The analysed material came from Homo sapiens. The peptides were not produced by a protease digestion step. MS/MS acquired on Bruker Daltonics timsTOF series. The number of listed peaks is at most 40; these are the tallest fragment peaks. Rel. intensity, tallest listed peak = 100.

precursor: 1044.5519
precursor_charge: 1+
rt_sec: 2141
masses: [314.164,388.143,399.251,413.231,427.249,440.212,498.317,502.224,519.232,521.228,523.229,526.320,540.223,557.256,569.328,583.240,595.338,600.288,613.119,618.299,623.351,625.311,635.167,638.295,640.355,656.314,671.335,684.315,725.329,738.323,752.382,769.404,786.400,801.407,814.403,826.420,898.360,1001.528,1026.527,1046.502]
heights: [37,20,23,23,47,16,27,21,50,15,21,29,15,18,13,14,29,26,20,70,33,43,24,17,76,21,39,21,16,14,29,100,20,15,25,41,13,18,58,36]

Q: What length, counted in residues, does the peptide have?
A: The peptide has 10 residues.

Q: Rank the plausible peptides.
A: LEALVNEGSL
ID confidence: 0.99

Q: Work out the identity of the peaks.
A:
* 314.164 = b3
* 388.143 = int. NEGS
* 399.251 = a4
* 413.231 = int. EALV
* 427.249 = b4
* 498.317 = a5
* 519.232 = y5
* 526.320 = b5
* 600.288 = y6-H2O
* 618.299 = y6
* 640.355 = b6
* 752.382 = b7-NH3
* 769.404 = b7
* 826.420 = b8
* 1026.527 = parent-H2O

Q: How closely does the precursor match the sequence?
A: By calculation the m/z is 1044.5572, which means an error of -5.0 ppm.

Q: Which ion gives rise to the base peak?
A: The ion b7 gives the peak at m/z 769.404; it corresponds to the first 7 residues (LEALVNE), charge 1+.